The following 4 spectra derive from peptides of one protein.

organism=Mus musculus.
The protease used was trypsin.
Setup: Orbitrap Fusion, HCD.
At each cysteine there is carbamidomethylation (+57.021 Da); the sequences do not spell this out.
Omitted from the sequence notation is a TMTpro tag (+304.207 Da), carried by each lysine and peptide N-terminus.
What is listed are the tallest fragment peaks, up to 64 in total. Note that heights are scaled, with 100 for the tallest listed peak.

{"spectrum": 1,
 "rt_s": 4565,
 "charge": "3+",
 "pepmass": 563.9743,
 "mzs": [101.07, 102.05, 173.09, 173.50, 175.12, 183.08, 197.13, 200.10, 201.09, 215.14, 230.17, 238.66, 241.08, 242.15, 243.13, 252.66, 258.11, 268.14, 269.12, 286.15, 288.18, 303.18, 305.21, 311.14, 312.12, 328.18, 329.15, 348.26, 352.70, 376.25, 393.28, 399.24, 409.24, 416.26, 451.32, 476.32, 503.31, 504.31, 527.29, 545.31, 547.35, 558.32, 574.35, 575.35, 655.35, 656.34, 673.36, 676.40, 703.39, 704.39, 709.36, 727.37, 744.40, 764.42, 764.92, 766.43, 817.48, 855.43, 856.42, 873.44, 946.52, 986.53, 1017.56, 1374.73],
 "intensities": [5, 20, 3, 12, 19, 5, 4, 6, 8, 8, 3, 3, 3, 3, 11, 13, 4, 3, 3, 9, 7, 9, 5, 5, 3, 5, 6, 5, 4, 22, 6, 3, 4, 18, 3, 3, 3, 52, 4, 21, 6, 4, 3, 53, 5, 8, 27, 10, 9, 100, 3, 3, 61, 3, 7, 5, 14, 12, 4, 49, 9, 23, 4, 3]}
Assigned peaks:
immonium Q 101.07
immonium E 102.05
int. AE-CO 173.09
y1 175.12
int. AE-H2O 183.08
int. QA 200.10
int. AE 201.09
int. EL-CO 215.14
int. LQ 242.15
int. EL 243.13
int. QE 258.11
y2-NH3 286.15
y2 303.18
intact tag 305.21
int. QAE-H2O 311.14
y5-H2O++ 328.18
int. QAE 329.15
a1 348.26
b1 376.25
y3-NH3 399.24
y3 416.26
a2 476.32
b2 504.31
y4-H2O 527.29
y4 545.31
a3 547.35
b3-NH3 558.32
b3 575.35
y5-H2O 655.35
y5-NH3 656.34
y5 673.36
a4 676.40
b4 704.39
y6-NH3 727.37
y6 744.40
b5 817.48
y7-H2O 855.43
y7-NH3 856.42
y7 873.44
b6 946.52
y8 986.53
b7 1017.56
Call: AQAELEAQELQR (confidence 99%)

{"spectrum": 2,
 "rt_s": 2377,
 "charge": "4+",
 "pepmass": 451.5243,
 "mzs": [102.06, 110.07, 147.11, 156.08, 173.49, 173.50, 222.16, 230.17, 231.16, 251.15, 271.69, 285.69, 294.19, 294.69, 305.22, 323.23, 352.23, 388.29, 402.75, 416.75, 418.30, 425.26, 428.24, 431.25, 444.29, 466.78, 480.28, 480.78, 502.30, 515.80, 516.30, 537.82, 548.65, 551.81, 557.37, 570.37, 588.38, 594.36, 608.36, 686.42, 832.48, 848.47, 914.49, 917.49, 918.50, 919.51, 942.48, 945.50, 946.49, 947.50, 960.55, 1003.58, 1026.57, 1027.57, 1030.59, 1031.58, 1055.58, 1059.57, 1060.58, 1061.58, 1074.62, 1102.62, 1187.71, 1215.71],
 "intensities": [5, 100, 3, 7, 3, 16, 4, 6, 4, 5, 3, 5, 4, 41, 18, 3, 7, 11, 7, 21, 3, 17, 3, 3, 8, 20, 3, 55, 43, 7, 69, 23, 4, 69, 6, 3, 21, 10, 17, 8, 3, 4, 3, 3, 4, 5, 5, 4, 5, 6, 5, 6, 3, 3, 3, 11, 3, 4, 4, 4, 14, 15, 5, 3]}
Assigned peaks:
immonium E 102.06
immonium H 110.07
b1++ 231.16
int. LH 251.15
y2++ 294.69
intact tag 305.22
b3++ 352.23
b4++ 416.75
b5++ 480.78
b6++ 516.30
b7++ 551.81
b2-NH3 557.37
y2-H2O 570.37
y2 588.38
b8++ 608.36
b3-NH3 686.42
b4 832.48
b5 960.55
a6 1003.58
b6 1031.58
a7 1074.62
b7 1102.62
a8 1187.71
b8 1215.71
Call: RLEEQAALHK (confidence 99%)

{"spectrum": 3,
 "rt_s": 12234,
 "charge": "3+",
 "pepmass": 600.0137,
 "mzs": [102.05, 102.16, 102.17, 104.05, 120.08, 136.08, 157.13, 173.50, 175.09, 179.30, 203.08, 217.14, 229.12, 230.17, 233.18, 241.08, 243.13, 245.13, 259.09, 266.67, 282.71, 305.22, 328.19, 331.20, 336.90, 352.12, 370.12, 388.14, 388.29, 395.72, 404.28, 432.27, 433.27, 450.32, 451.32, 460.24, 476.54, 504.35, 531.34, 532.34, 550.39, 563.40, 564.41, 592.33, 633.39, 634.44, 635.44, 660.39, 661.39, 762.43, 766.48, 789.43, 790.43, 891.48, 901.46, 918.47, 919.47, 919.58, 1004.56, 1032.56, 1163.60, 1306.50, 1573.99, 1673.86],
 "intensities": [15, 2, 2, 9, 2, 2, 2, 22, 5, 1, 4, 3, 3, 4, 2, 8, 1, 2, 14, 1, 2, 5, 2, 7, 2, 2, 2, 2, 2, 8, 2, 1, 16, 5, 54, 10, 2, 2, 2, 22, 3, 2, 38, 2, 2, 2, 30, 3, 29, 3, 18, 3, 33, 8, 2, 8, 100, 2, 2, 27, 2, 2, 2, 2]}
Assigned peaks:
immonium E 102.05
immonium M 104.05
int. MA-CO 175.09
int. MA 203.08
int. IM-CO 217.14
int. VE 229.12
int. EE-H2O 241.08
int. EI 243.13
int. IM 245.13
int. EE 259.09
y2++ 282.71
intact tag 305.22
int. EEE-H2O 370.12
int. EEE 388.14
b1 433.27
y1 451.32
a2 504.35
b2 532.34
y2 564.41
a3 633.39
y3 635.44
b3 661.39
a4 762.43
y4 766.48
b4 790.43
a5 891.48
b5-H2O 901.46
b5 919.47
a6 1004.56
b6 1032.56
b7 1163.60
Call: QVEEEIMALK (confidence 99%)

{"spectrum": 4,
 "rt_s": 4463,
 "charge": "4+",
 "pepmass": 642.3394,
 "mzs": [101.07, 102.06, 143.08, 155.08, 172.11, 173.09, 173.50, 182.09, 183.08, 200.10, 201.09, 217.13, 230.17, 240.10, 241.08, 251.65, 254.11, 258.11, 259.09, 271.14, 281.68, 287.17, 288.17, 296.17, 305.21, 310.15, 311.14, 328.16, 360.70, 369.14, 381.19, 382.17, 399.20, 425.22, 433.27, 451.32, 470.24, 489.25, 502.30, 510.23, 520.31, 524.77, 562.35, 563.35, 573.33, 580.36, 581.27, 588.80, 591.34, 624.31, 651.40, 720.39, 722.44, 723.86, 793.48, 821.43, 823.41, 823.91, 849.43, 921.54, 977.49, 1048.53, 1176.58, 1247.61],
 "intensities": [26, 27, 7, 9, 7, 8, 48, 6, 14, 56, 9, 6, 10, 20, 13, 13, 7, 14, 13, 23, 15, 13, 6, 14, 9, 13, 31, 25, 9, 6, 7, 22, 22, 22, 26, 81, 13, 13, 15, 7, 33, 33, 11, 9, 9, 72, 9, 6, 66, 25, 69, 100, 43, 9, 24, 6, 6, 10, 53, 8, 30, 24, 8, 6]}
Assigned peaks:
immonium Q 101.07
immonium E 102.06
int. AA 143.08
int. QA-CO 172.11
int. AE-CO 173.09
int. AE-H2O 183.08
int. QA 200.10
int. AE 201.09
int. EQ-H2O 240.10
int. EE-H2O 241.08
int. EQ 258.11
int. EE 259.09
int. AQA 271.14
y2-H2O++ 281.68
intact tag 305.21
int. QAQ 328.16
int. QAQA 399.20
b1 433.27
y1 451.32
b2-H2O 502.30
b2 520.31
y2-H2O 562.35
a3 563.35
b3-H2O 573.33
y2 580.36
b3 591.34
y3 651.40
b4 720.39
y4 722.44
y5 793.48
a5 821.43
b5 849.43
y6 921.54
b6 977.49
b7 1048.53
b8 1176.58
b9 1247.61
Call: QSAEEQAQAQAQAQAAAEK (confidence 99%)

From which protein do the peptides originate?
Plectin (Plec, Q9QXS1).